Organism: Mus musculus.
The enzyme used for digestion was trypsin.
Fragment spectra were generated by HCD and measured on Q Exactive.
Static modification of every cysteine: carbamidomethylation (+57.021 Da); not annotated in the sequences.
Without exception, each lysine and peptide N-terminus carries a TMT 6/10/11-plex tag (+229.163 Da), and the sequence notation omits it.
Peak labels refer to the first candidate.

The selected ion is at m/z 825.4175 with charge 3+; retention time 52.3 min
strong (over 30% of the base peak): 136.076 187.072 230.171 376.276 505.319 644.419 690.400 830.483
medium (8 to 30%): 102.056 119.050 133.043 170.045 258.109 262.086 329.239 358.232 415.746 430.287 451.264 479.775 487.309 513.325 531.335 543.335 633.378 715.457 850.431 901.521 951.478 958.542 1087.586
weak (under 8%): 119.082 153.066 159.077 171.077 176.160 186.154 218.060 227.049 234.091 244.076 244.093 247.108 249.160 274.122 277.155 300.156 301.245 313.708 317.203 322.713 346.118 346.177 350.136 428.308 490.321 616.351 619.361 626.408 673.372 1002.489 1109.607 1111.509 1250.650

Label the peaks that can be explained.
376.276 (y1 +K) | 505.319 (y2 +E) | 633.378 (y3 +Q) | 690.400 (y4 +G) | 850.431 (y5 +C) | 951.478 (y6 +T) | 1111.509 (y7 +C) | 317.203 (b1 +S) | 430.287 (b2 +L) | 531.335 (b3 +T) | 644.419 (b4 +I) | 715.457 (b5 +A) | 830.483 (b6 +D) | 901.521 (b7 +A) | 958.542 (b8 +G) | 1087.586 (b9 +E) | 1250.650 (b10 +Y) | 487.309 (y2-H2O) | 616.351 (y3-NH3) | 673.372 (y4-NH3) | 513.325 (b3-H2O) | 626.408 (b4-H2O) | 159.077 (int AD-CO) | 187.072 (int AD) | 218.060 (int CG) | 234.091 (int CT-CO) | 244.076 (int CT-H2O) | 244.093 (int DAG) | 249.160 (int YL-CO) | 258.109 (int QE) | 262.086 (int CT) | 274.122 (int LC) | 277.155 (int YL) | 300.156 (int IAD) | 346.118 (int CGQ) | 350.136 (int GEY) | 102.056 (immonium E) | 133.043 (immonium C(cam)) | 136.076 (immonium Y) | 230.171 (whole tag)

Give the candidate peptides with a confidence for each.
SLTIADAGEYLCTCGQEK (confident)

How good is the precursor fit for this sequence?
The deviation from the calculated m/z of 825.4151 is +2.9 ppm.

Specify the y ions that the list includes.
y1, y2, y3, y4, y5, y6 and y7.

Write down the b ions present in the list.
b1, b2, b3, b4, b5, b6, b7, b8, b9 and b10.